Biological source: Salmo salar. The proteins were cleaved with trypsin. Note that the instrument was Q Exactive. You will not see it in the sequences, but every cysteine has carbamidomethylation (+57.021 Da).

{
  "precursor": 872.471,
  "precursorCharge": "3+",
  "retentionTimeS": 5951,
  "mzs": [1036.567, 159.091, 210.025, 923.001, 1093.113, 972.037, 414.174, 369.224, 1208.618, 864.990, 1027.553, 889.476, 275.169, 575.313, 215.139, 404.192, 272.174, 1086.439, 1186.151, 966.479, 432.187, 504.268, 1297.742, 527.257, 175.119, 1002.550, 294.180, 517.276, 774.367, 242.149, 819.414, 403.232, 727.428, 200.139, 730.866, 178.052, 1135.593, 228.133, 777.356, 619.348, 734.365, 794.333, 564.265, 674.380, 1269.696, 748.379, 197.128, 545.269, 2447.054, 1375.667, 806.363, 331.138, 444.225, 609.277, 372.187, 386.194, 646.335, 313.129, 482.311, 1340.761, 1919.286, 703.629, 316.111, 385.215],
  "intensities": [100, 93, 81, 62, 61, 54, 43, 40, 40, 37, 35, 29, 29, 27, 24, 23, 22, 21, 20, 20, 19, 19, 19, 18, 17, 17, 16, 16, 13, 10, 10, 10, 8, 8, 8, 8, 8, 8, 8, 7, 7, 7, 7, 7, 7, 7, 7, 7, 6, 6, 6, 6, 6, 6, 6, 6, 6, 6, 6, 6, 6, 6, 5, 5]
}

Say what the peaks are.
275.169	y3 +GAK
403.232	y4 +Q
504.268	y5 +T
575.313	y6 +A
674.380	y7 +V
889.476	y9 +SQ
1002.550	y10 +I
1297.742	y13 +PVV
727.428	y14++ +R
864.990	y16++ +FQ
972.037	y18++ +VD
432.187	b4
545.269	b5 +I
200.139	y2-H2O
385.215	y4-H2O
1027.553	y19-NH3++
414.174	b4-H2O
527.257	b5-H2O
404.192	a4
517.276	a5
313.129	int(GSW-H2O)
331.138	int(GSW)
444.225	int(GSWI)
159.091	W immonium

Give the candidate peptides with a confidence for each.
TGSWIQVDFQRPVVISQVATQGAK (99%)